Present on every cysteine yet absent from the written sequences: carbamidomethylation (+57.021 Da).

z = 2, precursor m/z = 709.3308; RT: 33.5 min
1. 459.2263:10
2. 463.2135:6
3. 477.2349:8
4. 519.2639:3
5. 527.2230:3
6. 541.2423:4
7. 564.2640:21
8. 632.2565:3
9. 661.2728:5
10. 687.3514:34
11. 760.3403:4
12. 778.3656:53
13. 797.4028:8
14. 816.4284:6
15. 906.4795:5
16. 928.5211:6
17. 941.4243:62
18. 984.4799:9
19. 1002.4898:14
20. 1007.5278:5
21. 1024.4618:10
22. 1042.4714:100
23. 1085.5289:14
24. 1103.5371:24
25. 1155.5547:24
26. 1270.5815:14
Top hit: FDITYVDTNSDK
Est. probability: 99%
Monoisotopic mass: 1416.6409 Da; Share of listed intensity explained: 68%; Bond coverage: 7 of 11; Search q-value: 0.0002
Annotation: 463.2135 y(4); 564.2640 y(5); 778.3656 y(7); 941.4243 y(8); 1042.4714 y(9); 1155.5547 y(10); 1270.5815 y(11); 477.2349 b(4); 1024.4618 y(9)-18; 459.2263 b(4)-18

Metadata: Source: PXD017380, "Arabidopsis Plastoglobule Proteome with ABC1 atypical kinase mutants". Sample source (organism): Arabidopsis thaliana. The sample: strain: Col-0; time: 2.5 weeks growth; medium: soil, 16 hour photoperiod. The digest was prepared with trypsin. Mass spectrometer: Q Exactive.